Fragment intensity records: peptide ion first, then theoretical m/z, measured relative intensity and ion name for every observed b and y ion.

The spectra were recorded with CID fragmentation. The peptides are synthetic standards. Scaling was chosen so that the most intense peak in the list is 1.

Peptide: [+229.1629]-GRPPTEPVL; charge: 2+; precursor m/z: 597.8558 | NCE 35
231.170=0.03 y2
287.192=0.02 b1
328.223=0.13 y3
369.727=0.11 b5^2+
434.248=1.00 b6^2+
443.293=0.13 b2
457.266=0.01 y4
482.774=0.44 b7^2+
532.309=0.39 b8^2+
540.346=0.03 b3
738.446=0.03 b5
752.419=0.19 y7
867.489=0.20 b6
908.520=0.01 y8
1063.610=0.02 b8

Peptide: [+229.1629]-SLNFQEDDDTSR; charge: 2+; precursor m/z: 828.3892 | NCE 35
262.151=0.02 y2
317.202=0.16 b1
363.199=0.81 y3
430.286=0.18 b2
478.226=0.73 y4
544.329=0.33 b3
593.253=0.89 y5
691.398=0.30 b4
819.456=0.38 b5
837.322=0.09 y7
948.499=0.43 b6
965.381=0.11 y8
1063.526=1.00 b7
1112.449=0.20 y9
1178.553=0.79 b8
1226.492=0.22 y10
1293.580=0.91 b9
1339.576=0.16 y11
1394.627=0.07 b10
1481.659=0.10 b11

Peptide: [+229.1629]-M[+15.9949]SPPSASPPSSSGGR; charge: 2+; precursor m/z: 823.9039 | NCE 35
289.162=0.02 y3
372.685=0.03 y8^2+
376.194=0.05 y4
377.206=0.17 b1
463.226=0.04 y5
464.238=0.24 b2
543.762=0.02 y12^2+
550.258=0.03 y6
635.805=0.03 y14^2+
647.311=0.07 y7
744.363=0.67 y8
745.375=0.23 b5
816.412=0.03 b6
831.396=0.17 y9
902.433=0.13 y10
903.444=0.41 b7
989.465=0.06 y11
1086.517=0.19 y12
1183.570=1.00 y13
1184.582=0.48 b10
1270.602=0.42 y14
1271.614=0.23 b11
1358.646=0.01 b12
1472.689=0.02 b14

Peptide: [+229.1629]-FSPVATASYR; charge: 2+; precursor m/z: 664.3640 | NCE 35
338.182=0.04 y2
377.239=0.58 b1
425.214=0.05 y3
464.271=0.69 b2
476.248=0.01 y9^2+
496.251=0.09 y4
561.323=0.03 b3
597.299=0.09 y5
660.392=0.02 b4
668.336=0.02 y6
731.429=0.34 b5
767.405=0.04 y7
832.477=0.22 b6
864.457=1.00 y8
903.514=0.24 b7
951.489=0.93 y9
990.546=0.24 b8
1153.609=0.13 b9